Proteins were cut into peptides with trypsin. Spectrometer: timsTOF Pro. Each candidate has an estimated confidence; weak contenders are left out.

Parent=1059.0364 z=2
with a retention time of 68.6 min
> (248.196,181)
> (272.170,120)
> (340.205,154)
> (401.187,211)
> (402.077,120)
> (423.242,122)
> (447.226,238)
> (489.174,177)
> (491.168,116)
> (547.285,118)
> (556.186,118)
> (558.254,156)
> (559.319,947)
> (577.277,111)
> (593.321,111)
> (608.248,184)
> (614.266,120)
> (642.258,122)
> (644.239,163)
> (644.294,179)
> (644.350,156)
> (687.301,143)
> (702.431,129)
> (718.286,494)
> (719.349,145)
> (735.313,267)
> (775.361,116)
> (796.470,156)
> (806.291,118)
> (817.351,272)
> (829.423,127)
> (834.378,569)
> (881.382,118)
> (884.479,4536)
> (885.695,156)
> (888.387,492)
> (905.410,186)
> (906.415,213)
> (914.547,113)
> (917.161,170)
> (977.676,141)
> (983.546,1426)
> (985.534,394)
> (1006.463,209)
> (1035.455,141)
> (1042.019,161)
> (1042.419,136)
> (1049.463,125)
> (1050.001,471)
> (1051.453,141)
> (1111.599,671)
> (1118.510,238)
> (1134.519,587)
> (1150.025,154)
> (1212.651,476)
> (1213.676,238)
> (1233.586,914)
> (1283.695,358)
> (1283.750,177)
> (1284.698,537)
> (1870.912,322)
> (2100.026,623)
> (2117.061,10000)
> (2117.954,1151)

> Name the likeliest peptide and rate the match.
VFVDNC(cam)VATQVPEVTSVPR [99%]

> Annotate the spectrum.
2117.061: prec; 884.479: y8; 983.546: y9; 559.319: y5; 1233.586: b11; 1111.599: y10; 1134.519: b10; 834.378: b7; 1284.698: y12 M+1; 718.286: b6-NH3; 888.387: b8-NH3; 1212.651: y11; 1283.695: y12; 1870.912: y17; 817.351: b7-NH3; 735.313: b6; 906.415: b8 M+1; 1006.463: b9; 905.410: b8; 489.174: int VDNC(cam); 558.254: b5-NH3; 272.170: y2